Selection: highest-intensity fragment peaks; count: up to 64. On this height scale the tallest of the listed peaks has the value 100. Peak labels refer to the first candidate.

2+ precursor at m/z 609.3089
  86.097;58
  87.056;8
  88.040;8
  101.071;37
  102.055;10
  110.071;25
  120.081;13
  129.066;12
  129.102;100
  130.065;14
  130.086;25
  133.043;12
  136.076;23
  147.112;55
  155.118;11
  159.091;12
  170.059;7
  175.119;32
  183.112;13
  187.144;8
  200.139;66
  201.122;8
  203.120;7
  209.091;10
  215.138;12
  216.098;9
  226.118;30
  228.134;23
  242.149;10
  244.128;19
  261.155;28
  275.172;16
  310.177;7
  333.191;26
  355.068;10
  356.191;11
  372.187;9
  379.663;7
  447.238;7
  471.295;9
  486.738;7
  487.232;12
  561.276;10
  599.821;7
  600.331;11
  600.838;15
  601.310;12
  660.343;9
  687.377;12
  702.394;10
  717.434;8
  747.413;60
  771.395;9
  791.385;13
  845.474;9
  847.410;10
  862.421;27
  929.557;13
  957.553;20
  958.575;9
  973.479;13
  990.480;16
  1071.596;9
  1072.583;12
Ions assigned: 129.102 [y1-H2O], 200.139 [a2], 86.097 [immonium L/I], 147.112 [y1], 101.071 [immonium Q], 862.421 [y7], 110.071 [immonium H], 130.086 [y1-NH3], 136.076 [immonium Y], 228.134 [b2], 990.480 [y8], 791.385 [y6], 487.232 [y8-NH3^2], 356.191 [b3], 561.276 [y4], 660.343 [y5], 87.056 [a1], 310.177 [y2], 447.238 [y3]
Peptide matches:
* NLQAMVNHYK	99%
Mods: none; Molecular formula: C53H84N16O15S; Theoretical neutral mass: 1216.6023 Da; Precursor neutral mass: 1216.603 Da; Residues whose order the peaks leave open: N1-L2

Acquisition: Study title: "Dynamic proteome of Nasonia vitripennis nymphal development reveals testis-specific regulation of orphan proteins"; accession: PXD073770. Derived from Nasonia vitripennis. Digestion enzyme: trypsin. Acquisition was done on Q Exactive HF.